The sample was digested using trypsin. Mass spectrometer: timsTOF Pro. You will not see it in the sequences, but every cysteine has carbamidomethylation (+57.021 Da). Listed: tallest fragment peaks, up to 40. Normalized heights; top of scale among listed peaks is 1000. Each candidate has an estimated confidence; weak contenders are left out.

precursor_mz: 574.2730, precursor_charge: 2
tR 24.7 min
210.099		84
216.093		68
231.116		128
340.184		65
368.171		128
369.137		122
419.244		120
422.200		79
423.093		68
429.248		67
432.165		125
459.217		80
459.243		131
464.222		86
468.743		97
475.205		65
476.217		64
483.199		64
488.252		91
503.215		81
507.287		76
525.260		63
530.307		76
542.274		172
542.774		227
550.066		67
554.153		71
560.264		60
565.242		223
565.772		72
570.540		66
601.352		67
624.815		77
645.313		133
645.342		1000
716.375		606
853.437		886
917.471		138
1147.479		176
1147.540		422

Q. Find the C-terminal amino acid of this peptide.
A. It is arginine (R).

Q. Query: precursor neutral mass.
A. 1146.531 Da, where the mass equals 2 times (m/z − 1.00728).

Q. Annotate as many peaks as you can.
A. 419.244 -> y_3 +LMR, 645.342 -> y_5 +PE, 716.375 -> y_6 +A, 853.437 -> y_7 +H, 432.165 -> b_3 +FM(ox)H, 503.215 -> b_4 +A, 368.171 -> b_3-CH4SO, 542.274 -> prec-CH4SO²⁺, 1147.540 -> prec, 542.774 -> prec-CH4SO²⁺ 13C

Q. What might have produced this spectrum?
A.
* FM(ox)HAPELMR, 0.99

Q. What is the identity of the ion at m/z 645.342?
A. The signal at m/z 645.342 is annotated y_5: the last 5 residues (PELMR), charge 1+.